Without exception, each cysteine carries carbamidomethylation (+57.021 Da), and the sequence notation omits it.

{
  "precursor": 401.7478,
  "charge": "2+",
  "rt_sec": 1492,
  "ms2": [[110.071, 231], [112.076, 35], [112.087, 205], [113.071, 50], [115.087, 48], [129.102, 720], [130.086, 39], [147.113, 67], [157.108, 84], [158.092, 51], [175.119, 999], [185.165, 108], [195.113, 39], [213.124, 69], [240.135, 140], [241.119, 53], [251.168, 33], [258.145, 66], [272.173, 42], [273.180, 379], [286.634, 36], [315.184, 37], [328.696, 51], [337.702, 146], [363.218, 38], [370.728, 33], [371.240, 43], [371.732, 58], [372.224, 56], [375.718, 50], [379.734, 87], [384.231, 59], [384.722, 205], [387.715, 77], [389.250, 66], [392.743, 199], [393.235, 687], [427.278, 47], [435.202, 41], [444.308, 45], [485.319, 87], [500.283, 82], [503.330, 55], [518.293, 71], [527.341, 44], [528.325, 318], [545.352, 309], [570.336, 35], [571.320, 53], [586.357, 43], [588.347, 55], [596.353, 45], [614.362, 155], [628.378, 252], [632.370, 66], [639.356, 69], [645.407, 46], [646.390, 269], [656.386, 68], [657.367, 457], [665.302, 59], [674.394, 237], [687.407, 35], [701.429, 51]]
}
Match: LSGLTRR
Confidence: tentative
Could also be: TISGLRR [speculative]
Ions assigned (best match): 112.087 imm(R-NH3) | 157.108 y1-H2O | 158.092 y1-NH3 | 175.119 y1 | 240.135 b3-H2O | 258.145 b3 | 273.180 y4(2+) | 371.240 internal-LTR | 392.743 precursor-H2O(2+) | 393.235 precursor-NH3(2+) | 527.341 y4-H2O | 528.325 y4-NH3 | 545.352 y4 | 628.378 b6

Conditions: Protease used: trypsin. Instrument: Orbitrap Exploris 480; fragmentation: HCD.